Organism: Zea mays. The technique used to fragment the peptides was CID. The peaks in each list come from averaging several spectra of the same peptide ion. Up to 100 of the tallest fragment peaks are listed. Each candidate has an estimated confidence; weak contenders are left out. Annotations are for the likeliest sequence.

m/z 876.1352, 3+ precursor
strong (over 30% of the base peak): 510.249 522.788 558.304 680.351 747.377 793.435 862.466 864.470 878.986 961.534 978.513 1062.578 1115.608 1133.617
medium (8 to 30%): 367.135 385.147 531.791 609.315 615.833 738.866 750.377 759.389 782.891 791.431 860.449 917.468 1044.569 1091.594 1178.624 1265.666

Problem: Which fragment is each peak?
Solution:
510.25	y4
609.32	y5
680.35	y6
793.44	y7
864.47	y8
978.51	y9
1091.59	y10
1178.62	y11
1265.67	y12
747.38	y14^2
782.89	y15^2
791.43	b7
862.47	b8
961.53	b9
1062.58	b10
531.79	b10^2
1133.62	b11
615.83	b12^2
917.47	b18^2
738.87	y14-NH3^2
1044.57	b10-H2O
522.79	b10-H2O^2
1115.61	b11-H2O
558.30	b11-H2O^2
759.39	b15-H2O^2

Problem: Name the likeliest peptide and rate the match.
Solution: ALELLHNAVTAPMSSLNAIAVEAYK, probability 99%

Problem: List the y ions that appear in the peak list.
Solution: y4, y5, y6, y7, y8, y9, y10, y11, y12, y14 and y15.